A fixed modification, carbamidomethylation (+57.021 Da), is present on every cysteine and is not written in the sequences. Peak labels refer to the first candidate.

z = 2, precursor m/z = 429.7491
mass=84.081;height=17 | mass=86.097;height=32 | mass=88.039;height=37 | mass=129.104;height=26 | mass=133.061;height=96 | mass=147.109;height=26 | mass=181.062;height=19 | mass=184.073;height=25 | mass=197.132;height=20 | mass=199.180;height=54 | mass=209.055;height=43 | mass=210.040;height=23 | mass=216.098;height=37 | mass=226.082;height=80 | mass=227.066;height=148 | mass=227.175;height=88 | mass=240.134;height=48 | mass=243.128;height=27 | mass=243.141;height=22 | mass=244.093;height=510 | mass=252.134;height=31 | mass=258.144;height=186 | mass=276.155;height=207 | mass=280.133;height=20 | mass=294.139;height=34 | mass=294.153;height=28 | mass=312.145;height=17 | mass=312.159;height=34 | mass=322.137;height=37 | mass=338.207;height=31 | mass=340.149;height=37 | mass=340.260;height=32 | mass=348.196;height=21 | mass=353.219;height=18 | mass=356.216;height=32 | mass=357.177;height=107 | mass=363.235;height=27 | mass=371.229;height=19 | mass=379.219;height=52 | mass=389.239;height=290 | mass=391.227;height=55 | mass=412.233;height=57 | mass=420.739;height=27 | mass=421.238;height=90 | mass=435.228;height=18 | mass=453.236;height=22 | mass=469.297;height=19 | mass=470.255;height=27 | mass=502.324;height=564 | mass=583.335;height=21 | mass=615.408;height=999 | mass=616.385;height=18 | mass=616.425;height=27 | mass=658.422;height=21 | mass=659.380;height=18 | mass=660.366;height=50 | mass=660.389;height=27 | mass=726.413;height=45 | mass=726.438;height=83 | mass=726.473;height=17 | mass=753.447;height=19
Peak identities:
  276.155 y2 +EK
  389.239 y3 +L
  502.324 y4 +L
  615.408 y5 +L
  244.093 b2 +DQ
  357.177 b3 +L
  129.104 y1-H2O
  258.144 y2-H2O
  371.229 y3-H2O
  726.438 y6-NH3
  363.235 y6-H2O++
  226.082 b2-H2O
  227.066 b2-NH3
  340.149 b3-NH3
  453.236 b4-NH3
  88.039 a1
  216.098 a2
  421.238 p-NH3++
  199.180 internal LL-CO
  227.175 internal LL
  338.207 internal LLE-H2O
  340.260 internal LLL
  356.216 internal LLE
  84.081 immonium K-NH3
  86.097 immonium L/I
Best match: DQLLLEK, leaning, 75%; alternatively DQILLEK, doubtful, 20%
The I/L forms fit the peaks equally well.

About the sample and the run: The sample was sourced from Homo sapiens. Sample details: material: induced pluripotent stem cells; strain: 32R1-P32. Protease used: trypsin. MS/MS acquired on TripleTOF 5600.